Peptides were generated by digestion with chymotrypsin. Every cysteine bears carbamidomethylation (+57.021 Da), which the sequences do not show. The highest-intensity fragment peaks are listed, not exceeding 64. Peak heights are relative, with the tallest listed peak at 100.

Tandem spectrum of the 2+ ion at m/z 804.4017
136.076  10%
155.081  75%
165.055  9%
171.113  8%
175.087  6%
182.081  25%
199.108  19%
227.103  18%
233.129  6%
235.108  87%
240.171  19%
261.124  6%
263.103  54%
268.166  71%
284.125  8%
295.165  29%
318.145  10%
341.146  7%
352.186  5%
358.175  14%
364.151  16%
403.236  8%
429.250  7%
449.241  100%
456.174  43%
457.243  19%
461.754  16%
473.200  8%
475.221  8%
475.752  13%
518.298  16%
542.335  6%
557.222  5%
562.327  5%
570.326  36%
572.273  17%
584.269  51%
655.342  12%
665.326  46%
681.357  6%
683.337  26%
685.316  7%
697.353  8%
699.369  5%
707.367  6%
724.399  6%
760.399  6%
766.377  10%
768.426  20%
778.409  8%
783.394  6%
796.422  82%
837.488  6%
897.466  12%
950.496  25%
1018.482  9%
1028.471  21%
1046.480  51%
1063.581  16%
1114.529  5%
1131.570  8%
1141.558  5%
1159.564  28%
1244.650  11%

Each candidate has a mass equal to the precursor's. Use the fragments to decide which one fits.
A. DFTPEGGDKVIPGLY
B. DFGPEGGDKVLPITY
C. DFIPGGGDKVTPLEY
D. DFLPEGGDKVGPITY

Candidate A. Count the b and y ions that match: 10 for A, 2 for B, 2 for C and 2 for D.

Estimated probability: 99%
Annotation: 136.076 = immonium Y | 182.081 = y1 | 235.108 = a2 | 263.103 = b2 | 268.166 = int IPG | 284.125 = int PEG | 295.165 = y2 | 341.146 = int PEGG | 352.186 = y3 | 358.175 = int GGDK | 364.151 = b3 | 449.241 = y4 | 456.174 = int PEGGD | 475.221 = int FTPE | 562.327 = y5 | 584.269 = int PEGGDK | 1018.482 = a10 | 1028.471 = b10-H2O | 1046.480 = b10 | 1131.570 = a11 | 1141.558 = b11-H2O | 1159.564 = b11 | 1244.650 = y12